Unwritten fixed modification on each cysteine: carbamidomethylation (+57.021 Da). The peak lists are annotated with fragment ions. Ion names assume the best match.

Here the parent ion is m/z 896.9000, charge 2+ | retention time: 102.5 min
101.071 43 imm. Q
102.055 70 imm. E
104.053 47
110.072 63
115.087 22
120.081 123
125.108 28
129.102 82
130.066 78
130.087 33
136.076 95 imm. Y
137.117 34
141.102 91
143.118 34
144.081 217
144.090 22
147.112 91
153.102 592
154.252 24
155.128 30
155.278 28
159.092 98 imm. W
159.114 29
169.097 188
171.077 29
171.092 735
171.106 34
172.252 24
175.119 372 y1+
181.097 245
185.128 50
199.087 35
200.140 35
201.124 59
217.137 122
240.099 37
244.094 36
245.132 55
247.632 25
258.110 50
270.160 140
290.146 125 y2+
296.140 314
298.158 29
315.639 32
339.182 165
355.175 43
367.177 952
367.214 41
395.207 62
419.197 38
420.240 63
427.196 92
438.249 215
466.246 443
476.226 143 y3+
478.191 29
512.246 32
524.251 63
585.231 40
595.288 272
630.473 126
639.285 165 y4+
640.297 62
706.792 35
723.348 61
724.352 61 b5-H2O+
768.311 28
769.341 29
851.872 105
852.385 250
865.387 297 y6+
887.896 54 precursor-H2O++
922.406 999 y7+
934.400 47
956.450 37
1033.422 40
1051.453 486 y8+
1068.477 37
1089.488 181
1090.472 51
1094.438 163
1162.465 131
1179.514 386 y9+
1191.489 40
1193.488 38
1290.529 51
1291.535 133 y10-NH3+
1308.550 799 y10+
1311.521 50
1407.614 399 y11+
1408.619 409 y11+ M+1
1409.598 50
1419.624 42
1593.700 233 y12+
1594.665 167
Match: [Carbamyl]-RWVEQEGPEYWDR (probable, 90%)
Mods: carbamylation on the N-terminus
Elemental formula: C80H109N23O25
Calculated mass: 1791.7965 Da
Backbone bonds with an ion: 11 of 12
Order not fixed by the main ion series: P8-E9

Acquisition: The sample comes from Homo sapiens. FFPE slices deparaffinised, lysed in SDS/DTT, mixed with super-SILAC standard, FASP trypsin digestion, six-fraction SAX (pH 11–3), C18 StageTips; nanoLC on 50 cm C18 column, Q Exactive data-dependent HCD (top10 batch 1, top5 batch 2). Recorded for this sample: material: formalin-fixed paraffin-embedded tumor tissue; clinical group: diffuse large B-cell lymphoma; mixed: patient tumor and super-SILAC cell line standard; extract: tryptic peptides, strong anion exchange fractionation. Fragmentation was done with HCD.